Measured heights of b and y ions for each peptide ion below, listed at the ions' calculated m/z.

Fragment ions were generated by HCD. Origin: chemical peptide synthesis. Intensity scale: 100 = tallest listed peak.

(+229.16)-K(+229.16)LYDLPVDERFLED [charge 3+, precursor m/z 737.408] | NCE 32
[
294.2177 , 5 b1^2
350.7597 , 6 b2^2
432.2914 , 7 b3^2
489.8049 , 100 b4^2
546.3469 , 22 b5^2
560.2695 , 3 y9^2
587.4281 , 1 b1
594.8733 , 4 b6^2
644.4075 , 5 b7^2
679.3409 , 3 y5
701.9210 , 31 b8^2
766.4423 , 2 b9^2
808.3835 , 21 y6
923.4105 , 2 y7
978.6024 , 3 b4
1022.4789 , 2 y8
1091.6865 , 2 b5
1119.5317 , 9 y9
1232.6157 , 7 y10
1347.6427 , 1 y11
]

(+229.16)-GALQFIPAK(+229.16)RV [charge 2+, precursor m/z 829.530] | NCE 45
[
274.1874 , 7 y2
287.1917 , 66 b1
358.2288 , 100 b2
400.2712 , 2 y5^2
471.3128 , 60 b3
599.3714 , 99 b4
746.4398 , 49 b5
799.5352 , 20 y5
859.5239 , 15 b6
912.6192 , 5 y6
1059.6876 , 5 y7
1187.7462 , 4 y8
1300.8302 , 3 y9
]

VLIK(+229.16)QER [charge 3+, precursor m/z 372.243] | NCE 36
[
175.1190 , 67 y1
213.1598 , 18 b2
304.1616 , 6 y2
395.2426 , 47 y4^2
432.2201 , 17 y3
451.7847 , 100 y5^2
508.3267 , 51 y6^2
]

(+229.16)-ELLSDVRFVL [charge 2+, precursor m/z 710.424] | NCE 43
[
132.1019 , 4 y1
231.1703 , 19 y2
359.2128 , 88 b1
378.2387 , 2 y3
472.2969 , 59 b2
521.8083 , 8 b7^2
531.3213 , 2 y9^2
534.3398 , 7 y4
585.3809 , 41 b3
633.4083 , 100 y5
672.4130 , 16 b4
787.4399 , 78 b5
835.4672 , 3 y7
886.5083 , 12 b6
948.5513 , 3 y8
1061.6354 , 3 y9
]

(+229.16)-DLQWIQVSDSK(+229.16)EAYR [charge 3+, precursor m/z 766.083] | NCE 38
[
175.1190 , 39 y1
338.1823 , 5 y2
345.1971 , 61 b1
409.2194 , 25 y3
448.2636 , 3 y5^2
458.2812 , 34 b2
491.7796 , 59 y6^2
538.2620 , 5 y4
549.2931 , 5 y7^2
586.3398 , 100 b3
592.8091 , 4 y8^2
642.3433 , 5 y9^2
706.3726 , 5 y10^2
762.9146 , 7 y11^2
772.4191 , 57 b4
855.9543 , 7 y12^2
879.9932 , 2 b11^2
885.5032 , 22 b5
895.5199 , 2 y5
919.9836 , 2 y13^2
944.5145 , 3 b12^2
976.5256 , 4 y14^2
982.5519 , 16 y6
1013.5618 , 13 b6
1061.5647 , 6 b14^2
1097.5789 , 4 y7
1112.6301 , 3 b7
1184.6108 , 12 y8
1283.6793 , 6 y9
1314.6891 , 4 b9
1411.7379 , 6 y10
1524.8219 , 2 y11
]

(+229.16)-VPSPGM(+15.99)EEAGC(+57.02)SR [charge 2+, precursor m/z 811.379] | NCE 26
[
175.1190 , 2 y1
329.2386 , 100 b1
513.3234 , 6 b3
550.2402 , 7 y5
555.2211 , 8 y10^2
647.2635 , 25 y12^2
679.2828 , 4 y6
808.3254 , 1 y7
943.4756 , 2 b7
1072.5182 , 3 b8
1109.4351 , 5 y10
1143.5553 , 2 b9
1196.4670 , 1 y11
1293.5198 , 64 y12
]

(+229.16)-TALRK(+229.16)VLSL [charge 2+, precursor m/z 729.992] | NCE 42
[
132.1019 , 20 y1
219.1339 , 35 y2
331.2179 , 100 b1
402.2550 , 96 b2
472.8264 , 14 y6^2
514.8527 , 41 b5^2
515.3391 , 77 b3
529.3684 , 22 y7^2
564.3869 , 91 b6^2
564.8870 , 66 y8^2
620.9289 , 99 b7^2
664.4449 , 73 b8^2
671.4402 , 95 b4
788.5443 , 49 y5
944.6454 , 24 y6
1057.7295 , 25 y7
1128.7666 , 30 y8
]